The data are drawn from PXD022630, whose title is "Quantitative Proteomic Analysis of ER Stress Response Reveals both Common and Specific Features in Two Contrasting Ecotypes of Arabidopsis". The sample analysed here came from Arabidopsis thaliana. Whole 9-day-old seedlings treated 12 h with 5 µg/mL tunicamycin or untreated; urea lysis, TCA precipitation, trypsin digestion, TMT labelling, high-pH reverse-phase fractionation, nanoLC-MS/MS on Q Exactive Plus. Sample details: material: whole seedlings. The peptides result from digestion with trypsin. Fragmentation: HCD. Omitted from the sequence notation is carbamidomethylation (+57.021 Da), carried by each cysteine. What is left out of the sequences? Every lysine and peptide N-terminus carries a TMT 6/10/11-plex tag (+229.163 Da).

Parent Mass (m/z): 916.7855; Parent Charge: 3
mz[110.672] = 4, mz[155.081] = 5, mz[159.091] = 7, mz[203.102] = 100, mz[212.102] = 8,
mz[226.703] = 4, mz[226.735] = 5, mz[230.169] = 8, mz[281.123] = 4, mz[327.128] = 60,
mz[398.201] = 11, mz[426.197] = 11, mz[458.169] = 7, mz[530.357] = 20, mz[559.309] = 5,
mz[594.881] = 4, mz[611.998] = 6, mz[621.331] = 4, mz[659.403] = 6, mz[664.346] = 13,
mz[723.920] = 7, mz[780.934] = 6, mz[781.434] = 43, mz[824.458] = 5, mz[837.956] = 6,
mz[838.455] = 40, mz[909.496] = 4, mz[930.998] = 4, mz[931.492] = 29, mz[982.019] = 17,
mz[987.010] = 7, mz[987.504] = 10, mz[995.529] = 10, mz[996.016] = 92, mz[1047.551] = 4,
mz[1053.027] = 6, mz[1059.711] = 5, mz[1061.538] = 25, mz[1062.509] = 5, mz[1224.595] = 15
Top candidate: not identified